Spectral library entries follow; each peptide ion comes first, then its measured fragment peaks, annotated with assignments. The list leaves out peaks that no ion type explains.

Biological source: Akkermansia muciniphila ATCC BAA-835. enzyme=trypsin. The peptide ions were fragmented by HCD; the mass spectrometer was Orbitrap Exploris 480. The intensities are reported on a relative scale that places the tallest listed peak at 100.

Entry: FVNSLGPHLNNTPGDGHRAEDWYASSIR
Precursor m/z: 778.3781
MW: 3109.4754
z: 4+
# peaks
• 120.081 69 Imm-F
• 175.119 5 y1+
• 202.082 4 internal NS
• 214.119 10 internal VN
• 219.149 82 a2+
• 247.144 25 b2+
• 361.187 7 b3+
• 533.306 6 y5+
• 606.285 14 y16+++
• 774.377 32 y13++
• 799.378 8 y21+++
• 831.733 10 y22+++
• 850.739 27 y23+++
• 860.396 6 y15++
• 882.446 14 y7+
• 888.431 16 y24+++
• 908.924 55 y16++
• 917.440 24 y25+++
• 955.455 100 y26+++
• 959.443 8 y17++
• 988.480 12 y27+++
• 1016.468 6 y18++
• 1073.496 16 y19++
• 1130.036 11 y20++
• 1247.093 4 y22++
• 1275.599 6 y23++
Match probability: 99%

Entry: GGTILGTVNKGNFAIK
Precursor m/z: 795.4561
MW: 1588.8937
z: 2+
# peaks
• 120.081 6 Imm-F
• 129.102 20 y1-H2O+
• 130.087 11 y1-NH3+
• 147.113 26 y1+
• 198.087 11 b3-H2O+
• 216.098 40 b3+
• 227.175 5 internal IL
• 260.197 19 y2+
• 301.187 27 a4+
• 311.171 46 b4-H2O+
• 329.182 48 b4+
• 331.234 9 y3+
• 390.177 4 internal GNFA
• 414.271 20 a5+
• 424.255 16 b5-H2O+
• 442.266 13 b5+
• 478.304 7 y4+
• 481.274 6 b6-H2O+
• 546.316 6 y10++
• 574.825 24 y11++
• 582.322 8 b7-H2O+
• 592.341 4 y5+
• 630.341 5 b13++
• 631.366 35 y12++
• 632.338 8 y6-NH3+
• 649.367 21 y6+
• 681.396 8 b8-H2O+
• 687.909 9 y13++
• 688.411 12 y13++ isotope
• 738.431 5 y14++
• 777.461 14 y7+
• 786.454 14 precursor-H2O++
• 891.504 30 y8+
• 990.573 20 y9+
• 1091.622 21 y10+
• 1112.610 7 b12+
• 1130.638 6 y11-H2O+
• 1131.626 13 y11-NH3+
• 1148.643 100 y11+
• 1243.718 6 y12-H2O+
• 1244.720 8 y12-H2O+ isotope
• 1259.670 4 b13+
• 1261.727 48 y12+
• 1330.715 8 b14+
• 1331.719 9 b14+ isotope
Match probability: 99%